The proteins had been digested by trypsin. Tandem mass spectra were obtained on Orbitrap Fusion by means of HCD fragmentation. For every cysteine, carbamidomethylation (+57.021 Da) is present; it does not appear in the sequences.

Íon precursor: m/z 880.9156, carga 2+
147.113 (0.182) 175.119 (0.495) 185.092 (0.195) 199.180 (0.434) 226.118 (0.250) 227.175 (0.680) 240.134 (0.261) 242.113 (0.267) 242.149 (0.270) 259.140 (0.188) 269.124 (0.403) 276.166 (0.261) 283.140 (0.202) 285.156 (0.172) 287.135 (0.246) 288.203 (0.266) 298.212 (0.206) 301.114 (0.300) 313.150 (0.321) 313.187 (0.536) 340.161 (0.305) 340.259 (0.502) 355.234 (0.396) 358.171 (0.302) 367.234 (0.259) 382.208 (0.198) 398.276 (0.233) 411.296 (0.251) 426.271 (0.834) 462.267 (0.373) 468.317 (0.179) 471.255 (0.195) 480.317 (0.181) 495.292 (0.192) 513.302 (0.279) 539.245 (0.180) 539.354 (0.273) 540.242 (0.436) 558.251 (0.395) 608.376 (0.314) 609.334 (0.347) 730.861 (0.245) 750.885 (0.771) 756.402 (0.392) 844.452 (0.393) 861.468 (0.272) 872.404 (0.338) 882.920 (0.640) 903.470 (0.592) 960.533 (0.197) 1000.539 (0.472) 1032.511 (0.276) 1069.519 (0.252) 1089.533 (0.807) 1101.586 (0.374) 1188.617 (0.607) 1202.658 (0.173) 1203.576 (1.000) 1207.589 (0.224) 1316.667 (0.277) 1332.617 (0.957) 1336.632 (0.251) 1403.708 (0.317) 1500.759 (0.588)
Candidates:
- AGGDKENGEFFFSVTR (99%)
Modified residues: none | Precursor mass error: +0.0 ppm | Share of listed intensity explained: 33% | Backbone bonds with an ion: 11 of 15 | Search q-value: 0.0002 | Observed mass: 1759.817 Da | Residues whose order the peaks leave open: A1-D4, S13-V14
Marked peaks: 175.119 -> y1; 259.140 -> y2-NH3; 276.166 -> y2; 301.114 -> b4; 358.171 -> GGDK internal; 462.267 -> y4; 540.242 -> b6-H2O; 558.251 -> b6; 609.334 -> y5; 730.861 -> y12 2+; 756.402 -> y6; 872.404 -> prec-NH3 2+; 903.470 -> y7; 1032.511 -> y8; 1089.533 -> y9; 1203.576 -> y10; 1332.617 -> y11
Likely interfering peptide: ASVPSGASTGVNEALELR (2+, m/z 879.46): 288.203 -> y2; 844.452 -> y7; 1000.539 -> y9; 1101.586 -> y10; 1188.617 -> y11; 1403.708 -> y14; 1500.759 -> y15